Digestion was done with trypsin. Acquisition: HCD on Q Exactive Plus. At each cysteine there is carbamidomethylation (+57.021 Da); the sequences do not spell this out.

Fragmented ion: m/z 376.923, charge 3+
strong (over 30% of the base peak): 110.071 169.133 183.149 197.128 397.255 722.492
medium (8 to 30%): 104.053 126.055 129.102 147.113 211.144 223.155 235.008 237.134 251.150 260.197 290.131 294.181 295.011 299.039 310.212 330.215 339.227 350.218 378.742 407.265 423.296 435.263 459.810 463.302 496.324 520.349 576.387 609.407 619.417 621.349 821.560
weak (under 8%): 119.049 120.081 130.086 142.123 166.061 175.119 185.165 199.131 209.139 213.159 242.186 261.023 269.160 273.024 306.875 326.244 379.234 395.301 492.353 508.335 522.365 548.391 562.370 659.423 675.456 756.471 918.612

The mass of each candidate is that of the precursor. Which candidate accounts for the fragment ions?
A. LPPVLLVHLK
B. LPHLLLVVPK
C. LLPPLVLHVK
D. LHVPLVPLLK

A
Tally of matched b and y ions: 14 for A, 5 for B, 3 for C and 9 for D.

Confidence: 0.99
Peak labels: [(110.071, "imm H"), (129.102, "y1-H2O"), (130.086, "y1-NH3"), (147.113, "y1"), (169.133, "internal-PV-CO"), (183.149, "a2"), (185.165, "internal-VL-CO"), (197.128, "internal-PV"), (199.131, "y3^2"), (209.139, "internal-VH-CO"), (211.144, "b2"), (213.159, "internal-VL"), (223.155, "internal-HL-CO"), (237.134, "internal-VH"), (242.186, "y2-H2O"), (251.150, "internal-HL"), (260.197, "y2"), (294.181, "internal-PPV"), (306.875, "y8^3"), (310.212, "internal-PVL"), (326.244, "internal-VLL"), (339.227, "y9^3"), (350.218, "internal-LVH"), (397.255, "y3"), (407.265, "b4"), (423.296, "internal-PVLL"), (459.810, "y8^2"), (463.302, "internal-LLVH"), (492.353, "a5"), (496.324, "y4"), (508.335, "y9^2"), (520.349, "b5"), (522.365, "internal-PVLLV"), (609.407, "y5"), (619.417, "internal-PPVLLV"), (659.423, "internal-PVLLVH"), (722.492, "y6"), (821.560, "y7"), (918.612, "y8")]